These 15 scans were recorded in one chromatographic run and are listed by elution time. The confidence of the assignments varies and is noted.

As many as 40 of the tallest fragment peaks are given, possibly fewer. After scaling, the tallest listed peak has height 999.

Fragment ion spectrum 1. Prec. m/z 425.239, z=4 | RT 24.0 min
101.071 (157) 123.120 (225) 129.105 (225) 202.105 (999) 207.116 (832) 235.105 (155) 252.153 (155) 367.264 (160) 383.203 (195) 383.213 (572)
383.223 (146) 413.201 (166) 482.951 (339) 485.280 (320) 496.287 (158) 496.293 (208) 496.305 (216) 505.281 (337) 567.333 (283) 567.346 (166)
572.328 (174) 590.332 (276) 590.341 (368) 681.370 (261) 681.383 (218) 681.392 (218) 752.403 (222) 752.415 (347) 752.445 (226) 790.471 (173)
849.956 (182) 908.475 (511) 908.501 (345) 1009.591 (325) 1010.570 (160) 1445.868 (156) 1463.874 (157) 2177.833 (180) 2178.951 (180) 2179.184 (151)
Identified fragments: y3 at 383.213, y4 at 496.305, y5 at 567.333, y6 at 681.383, y7 at 752.415, y9 at 908.501, y10++ at 505.281, b2 at 235.105, b5 at 590.332, b5-H2O at 572.328, a2 at 207.116, Q immonium at 101.071
Interpretation: SFQKVVTGVANALAHR
Est. probability: 90%
Other possibilities: nothing close

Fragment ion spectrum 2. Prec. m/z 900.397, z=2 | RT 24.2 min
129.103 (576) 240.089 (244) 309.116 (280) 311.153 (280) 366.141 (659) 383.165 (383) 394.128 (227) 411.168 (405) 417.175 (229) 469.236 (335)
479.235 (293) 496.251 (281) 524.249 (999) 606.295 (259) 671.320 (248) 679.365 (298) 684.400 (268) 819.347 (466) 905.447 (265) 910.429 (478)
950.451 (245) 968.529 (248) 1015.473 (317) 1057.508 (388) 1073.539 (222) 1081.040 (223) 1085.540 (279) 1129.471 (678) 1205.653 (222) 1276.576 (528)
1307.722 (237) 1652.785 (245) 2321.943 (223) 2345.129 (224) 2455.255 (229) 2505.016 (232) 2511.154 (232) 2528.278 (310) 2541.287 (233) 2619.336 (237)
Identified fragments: y4 at 469.236, y5 at 606.295, y10 at 1129.471, b4 at 411.168, b5 at 524.249, b6 at 671.320, b4-NH3 at 394.128, a4 at 383.165, a5 at 496.251
Interpretation: [Gln->pyro-Glu]-QQGNIFSCSVM[Oxidation]HEALH
Est. probability: 90%
Other possibilities: nothing close

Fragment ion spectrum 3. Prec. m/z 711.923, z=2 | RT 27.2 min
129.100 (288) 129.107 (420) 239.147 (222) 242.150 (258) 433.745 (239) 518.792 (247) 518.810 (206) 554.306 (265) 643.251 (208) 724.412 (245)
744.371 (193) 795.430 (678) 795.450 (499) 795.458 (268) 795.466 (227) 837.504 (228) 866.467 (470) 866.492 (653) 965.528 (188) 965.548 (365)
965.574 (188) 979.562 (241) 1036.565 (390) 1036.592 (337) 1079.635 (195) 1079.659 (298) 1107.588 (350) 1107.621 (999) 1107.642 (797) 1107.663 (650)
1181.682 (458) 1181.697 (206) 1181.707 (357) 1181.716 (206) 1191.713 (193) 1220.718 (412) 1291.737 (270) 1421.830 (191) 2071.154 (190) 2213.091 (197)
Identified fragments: y13 at 1181.697, b2 at 242.150, b8 at 837.504, b10 at 965.548, b11 at 1036.592, b11++ at 518.792, b12 at 1107.621, b12++ at 554.306, b13 at 1220.718, b14 at 1291.737, a12 at 1079.635
Interpretation: LQPLRSAAGAAALAL
Est. probability: 99%
Other possibilities: nothing close

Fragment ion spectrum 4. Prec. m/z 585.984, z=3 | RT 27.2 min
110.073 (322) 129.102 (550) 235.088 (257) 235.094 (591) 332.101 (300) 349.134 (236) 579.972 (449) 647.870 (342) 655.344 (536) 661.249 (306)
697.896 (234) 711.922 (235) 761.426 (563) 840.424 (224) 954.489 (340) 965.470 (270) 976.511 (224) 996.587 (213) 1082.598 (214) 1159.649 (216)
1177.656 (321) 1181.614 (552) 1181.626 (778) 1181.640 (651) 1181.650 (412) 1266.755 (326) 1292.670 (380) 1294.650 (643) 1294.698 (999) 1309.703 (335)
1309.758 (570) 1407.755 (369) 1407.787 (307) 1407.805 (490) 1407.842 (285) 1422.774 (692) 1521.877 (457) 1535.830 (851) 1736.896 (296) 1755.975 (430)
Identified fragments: y2 at 235.094, y3 at 349.134, b11 at 1181.640, b12++ at 647.870, b13 at 1407.805, b14 at 1521.877, b14++ at 761.426, precursor-H2O+++ at 579.972, H immonium at 110.073
Interpretation: VKNFVASHIANILNSE
Est. probability: 90%
Other possibilities: nothing close

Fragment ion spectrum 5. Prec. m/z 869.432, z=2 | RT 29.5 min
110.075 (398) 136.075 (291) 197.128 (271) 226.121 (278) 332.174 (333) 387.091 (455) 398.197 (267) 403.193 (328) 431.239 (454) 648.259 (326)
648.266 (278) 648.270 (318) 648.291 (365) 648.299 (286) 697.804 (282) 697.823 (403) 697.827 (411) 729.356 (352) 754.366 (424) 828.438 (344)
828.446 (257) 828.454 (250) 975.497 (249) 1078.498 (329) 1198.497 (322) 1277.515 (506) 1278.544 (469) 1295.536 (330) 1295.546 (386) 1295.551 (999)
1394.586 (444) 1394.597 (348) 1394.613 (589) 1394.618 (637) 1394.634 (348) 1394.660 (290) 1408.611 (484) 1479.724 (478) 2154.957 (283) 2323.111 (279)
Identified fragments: b2 at 197.128, b4 at 431.239, b8 at 828.438, b9 at 975.497, b10 at 1078.498, b13 at 1394.618, b13++ at 697.804, b14++ at 754.366
Interpretation: VPPHPQTAFCNSDLVI
Est. probability: 90%
Other possibilities: nothing close

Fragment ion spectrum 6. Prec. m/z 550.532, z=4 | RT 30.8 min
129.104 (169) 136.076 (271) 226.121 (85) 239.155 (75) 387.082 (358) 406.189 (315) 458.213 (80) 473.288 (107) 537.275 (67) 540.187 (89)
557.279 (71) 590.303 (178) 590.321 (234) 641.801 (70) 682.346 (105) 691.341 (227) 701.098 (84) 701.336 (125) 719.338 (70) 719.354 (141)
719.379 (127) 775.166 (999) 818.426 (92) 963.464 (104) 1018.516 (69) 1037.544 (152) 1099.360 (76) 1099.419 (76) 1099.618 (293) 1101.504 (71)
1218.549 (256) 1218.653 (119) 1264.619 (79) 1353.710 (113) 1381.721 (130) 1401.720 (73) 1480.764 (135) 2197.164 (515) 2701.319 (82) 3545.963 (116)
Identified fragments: y4 at 406.189, y6 at 590.321, y7 at 719.354, y8 at 818.426, b3 at 458.213, b4 at 557.279, b8 at 1018.516, b11++ at 691.341, b12 at 1480.764, b13+++ at 537.275, y7-H2O at 701.336, y9-H2O at 963.464, y13-H2O at 1381.721, b11-H2O++ at 682.346, Y immonium at 136.076
Interpretation: WDRVKDFATVYVEAIKDSG
Est. probability: 90%
Other possibilities: nothing close

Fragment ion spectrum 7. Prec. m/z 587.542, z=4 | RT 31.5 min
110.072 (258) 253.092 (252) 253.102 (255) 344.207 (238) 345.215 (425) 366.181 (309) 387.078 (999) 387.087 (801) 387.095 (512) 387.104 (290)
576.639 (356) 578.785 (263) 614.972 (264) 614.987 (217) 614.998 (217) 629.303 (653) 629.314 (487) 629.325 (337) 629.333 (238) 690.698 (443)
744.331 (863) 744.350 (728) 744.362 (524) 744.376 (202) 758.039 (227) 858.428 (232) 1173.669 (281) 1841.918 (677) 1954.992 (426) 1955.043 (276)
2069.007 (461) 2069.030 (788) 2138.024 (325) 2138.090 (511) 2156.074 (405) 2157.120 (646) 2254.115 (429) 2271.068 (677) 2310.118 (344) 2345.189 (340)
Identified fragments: b6 at 744.350, b14+++ at 576.639, b15+++ at 614.987, b17+++ at 690.698, b18 at 2157.120, b19+++ at 758.039, b19-H2O at 2254.115, H immonium at 110.072
Interpretation: DPNRFNPKTFFILHDINSDG
Est. probability: 90%
Other possibilities: nothing close

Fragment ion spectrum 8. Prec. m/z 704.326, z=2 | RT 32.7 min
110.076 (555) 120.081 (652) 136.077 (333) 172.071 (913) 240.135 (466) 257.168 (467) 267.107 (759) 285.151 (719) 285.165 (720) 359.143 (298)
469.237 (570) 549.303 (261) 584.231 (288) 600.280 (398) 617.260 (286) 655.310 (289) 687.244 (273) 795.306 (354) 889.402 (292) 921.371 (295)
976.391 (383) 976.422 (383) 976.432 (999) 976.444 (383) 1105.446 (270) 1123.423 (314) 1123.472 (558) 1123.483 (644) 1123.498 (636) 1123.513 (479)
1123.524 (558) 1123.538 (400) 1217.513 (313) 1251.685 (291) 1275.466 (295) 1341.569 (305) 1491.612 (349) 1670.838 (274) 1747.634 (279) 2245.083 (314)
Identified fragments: y4 at 469.237, y5 at 600.280, y8 at 889.402, y9 at 976.422, y10 at 1123.498, b2 at 172.071, b3 at 285.151, F immonium at 120.081
Interpretation: GNIFSCSVMHEAL
Est. probability: 99%
Other possibilities: nothing close

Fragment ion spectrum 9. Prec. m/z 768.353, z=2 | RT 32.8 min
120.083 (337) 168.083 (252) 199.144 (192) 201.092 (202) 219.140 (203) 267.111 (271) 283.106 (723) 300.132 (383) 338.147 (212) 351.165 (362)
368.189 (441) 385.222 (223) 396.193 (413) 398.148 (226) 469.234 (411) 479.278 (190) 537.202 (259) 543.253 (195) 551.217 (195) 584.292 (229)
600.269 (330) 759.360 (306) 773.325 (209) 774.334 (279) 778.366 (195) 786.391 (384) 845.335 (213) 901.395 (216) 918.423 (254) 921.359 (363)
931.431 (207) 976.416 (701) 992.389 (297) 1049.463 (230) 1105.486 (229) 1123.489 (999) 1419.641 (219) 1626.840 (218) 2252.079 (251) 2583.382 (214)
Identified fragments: y4 at 469.234, y7 at 786.391, y9 at 976.416, y10 at 1123.489, b3 at 300.132, y10-H2O at 1105.486, b3-NH3 at 283.106, b4-NH3 at 396.193, b5-NH3 at 543.253, b9-H2O at 918.423, b10-H2O at 1049.463, precursor-H2O++ at 759.360, int(HEA) at 338.147, int(MHE) at 398.148, F immonium at 120.083
Interpretation: QGNIFSCSVMHEAL
Est. probability: 90%
Other possibilities: nothing close

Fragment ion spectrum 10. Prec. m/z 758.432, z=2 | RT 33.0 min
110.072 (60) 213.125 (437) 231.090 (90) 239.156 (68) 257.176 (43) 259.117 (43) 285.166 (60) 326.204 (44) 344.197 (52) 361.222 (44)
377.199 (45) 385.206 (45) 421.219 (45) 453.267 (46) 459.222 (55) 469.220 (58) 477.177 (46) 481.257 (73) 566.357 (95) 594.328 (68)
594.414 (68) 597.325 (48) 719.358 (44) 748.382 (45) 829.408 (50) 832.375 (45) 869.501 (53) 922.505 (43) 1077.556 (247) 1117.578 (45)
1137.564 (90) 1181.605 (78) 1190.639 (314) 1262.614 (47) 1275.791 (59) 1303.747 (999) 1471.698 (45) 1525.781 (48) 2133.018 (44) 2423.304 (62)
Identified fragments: y2 at 213.125, y3 at 326.204, y9 at 922.505, b5 at 594.328, b10 at 1077.556, b11 at 1190.639, b12 at 1303.747, int(EIIP) at 453.267, H immonium at 110.072
Interpretation: LPVFHPVTGEIIPP
Est. probability: 90%
Other possibilities: nothing close

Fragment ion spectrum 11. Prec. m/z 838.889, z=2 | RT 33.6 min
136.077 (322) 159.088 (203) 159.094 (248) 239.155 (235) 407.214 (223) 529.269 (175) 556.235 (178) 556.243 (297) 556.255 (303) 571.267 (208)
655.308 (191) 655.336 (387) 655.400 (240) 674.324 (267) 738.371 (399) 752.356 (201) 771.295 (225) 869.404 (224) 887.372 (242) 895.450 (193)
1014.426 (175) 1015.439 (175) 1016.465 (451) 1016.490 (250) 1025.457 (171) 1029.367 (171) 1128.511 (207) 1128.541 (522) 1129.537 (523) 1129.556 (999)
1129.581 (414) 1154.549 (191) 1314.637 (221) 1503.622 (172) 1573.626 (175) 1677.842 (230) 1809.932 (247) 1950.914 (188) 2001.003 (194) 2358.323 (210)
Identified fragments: b5 at 556.255, b6 at 655.308, b10 at 1128.541, b11 at 1314.637, b7-H2O at 738.371, b8-H2O at 869.404, W immonium at 159.094, b10 iso1 at 1129.537
Interpretation: VDGHFVTMQIWDTAG
Est. probability: 90%
Other possibilities: nothing close

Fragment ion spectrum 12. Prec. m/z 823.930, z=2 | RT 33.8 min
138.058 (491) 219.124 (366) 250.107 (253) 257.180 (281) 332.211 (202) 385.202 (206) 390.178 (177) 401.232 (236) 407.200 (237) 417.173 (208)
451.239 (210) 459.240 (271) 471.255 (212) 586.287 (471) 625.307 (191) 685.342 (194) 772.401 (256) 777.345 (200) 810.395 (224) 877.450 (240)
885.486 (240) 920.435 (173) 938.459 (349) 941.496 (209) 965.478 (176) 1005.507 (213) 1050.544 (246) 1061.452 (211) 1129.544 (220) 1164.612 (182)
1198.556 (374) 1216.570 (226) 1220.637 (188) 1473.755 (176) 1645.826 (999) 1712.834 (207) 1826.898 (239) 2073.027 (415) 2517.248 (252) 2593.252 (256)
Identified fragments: b5 at 471.255, b6 at 586.287, b7 at 685.342, b11 at 1129.544, b12 at 1216.570, b12-H2O at 1198.556
Interpretation: KDGVADVSIEDSVISL
Est. probability: 90%
Other possibilities: nothing close

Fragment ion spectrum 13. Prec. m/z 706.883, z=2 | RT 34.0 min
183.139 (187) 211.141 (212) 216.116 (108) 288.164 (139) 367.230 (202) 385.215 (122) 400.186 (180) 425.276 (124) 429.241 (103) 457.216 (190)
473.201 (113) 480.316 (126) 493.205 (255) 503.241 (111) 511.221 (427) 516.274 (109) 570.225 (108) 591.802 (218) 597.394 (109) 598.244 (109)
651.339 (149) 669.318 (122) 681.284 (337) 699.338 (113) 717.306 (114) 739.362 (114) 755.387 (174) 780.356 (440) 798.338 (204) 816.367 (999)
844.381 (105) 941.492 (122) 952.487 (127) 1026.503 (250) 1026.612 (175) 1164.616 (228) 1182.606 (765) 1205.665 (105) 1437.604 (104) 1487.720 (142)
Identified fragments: y6 at 597.394, b7 at 717.306, b8 at 816.367, b10 at 1026.503, b12 at 1182.606, b5-H2O at 511.221, b6-H2O at 598.244, int(PIVG) at 367.230, int(PIVGI) at 480.316
Interpretation: EPSSQSTVPIVGIV
Est. probability: 90%
Other possibilities: nothing close

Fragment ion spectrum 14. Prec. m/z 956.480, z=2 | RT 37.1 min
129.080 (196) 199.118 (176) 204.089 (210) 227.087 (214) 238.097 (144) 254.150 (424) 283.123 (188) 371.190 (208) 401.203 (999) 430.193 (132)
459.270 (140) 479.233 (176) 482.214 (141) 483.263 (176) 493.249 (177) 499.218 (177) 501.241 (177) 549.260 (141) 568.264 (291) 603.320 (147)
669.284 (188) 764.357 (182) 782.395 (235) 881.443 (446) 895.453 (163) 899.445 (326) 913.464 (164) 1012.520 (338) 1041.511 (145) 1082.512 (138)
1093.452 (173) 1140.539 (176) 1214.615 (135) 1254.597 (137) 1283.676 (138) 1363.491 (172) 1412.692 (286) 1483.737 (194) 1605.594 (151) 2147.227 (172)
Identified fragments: y4 at 401.203, b3 at 254.150, b9 at 899.445, b10 at 1012.520, b5-H2O at 479.233, b9-H2O at 881.443, int(IQE) at 371.190, int(PGDQT) at 499.218
Interpretation: VPGDQTSTIIQELEPGVE
Est. probability: 60%
Other possibilities: nothing close

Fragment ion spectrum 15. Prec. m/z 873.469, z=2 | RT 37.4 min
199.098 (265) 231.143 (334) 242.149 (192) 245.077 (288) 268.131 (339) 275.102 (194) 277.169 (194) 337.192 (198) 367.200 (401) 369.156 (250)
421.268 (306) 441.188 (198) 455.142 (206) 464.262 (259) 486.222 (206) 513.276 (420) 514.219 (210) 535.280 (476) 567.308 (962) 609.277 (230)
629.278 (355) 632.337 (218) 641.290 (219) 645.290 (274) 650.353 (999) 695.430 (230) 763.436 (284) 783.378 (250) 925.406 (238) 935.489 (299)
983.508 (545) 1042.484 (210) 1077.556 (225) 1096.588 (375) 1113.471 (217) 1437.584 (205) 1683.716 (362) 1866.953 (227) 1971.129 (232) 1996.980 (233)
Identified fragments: y7 at 650.353, y8 at 763.436, b2 at 245.077, b9 at 983.508, b10 at 1096.588, y4-H2O at 367.200, y7-H2O at 632.337
Interpretation: DELPSTVQLLPAPTPAP
Est. probability: 60%
Other possibilities: nothing close

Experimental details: Organism of origin: Homo sapiens. HLA-DQ affinity purification with SPVL3 antibody from cell pellets, acid elution, offline C18 RP-HPLC fractionation at pH 2 (2-min fractions), with iRT peptides added; nanoLC C18 gradient, TripleTOF 5600, positive mode IDA with CID. Sample details: run type: fraction series; strain: IHW09052; material: HLA-homozygous B lymphoblastoid cells; medium: RPMI with 15% fetal bovine serum and sodium pyruvate; extract: HLA-DQ-bound peptides (SPVL3 antibody affinity eluate); fraction: RP-HPLC fraction 24. Which protease was used? None; the peptides were measured undigested. For these measurements the instrument was TripleTOF 5600.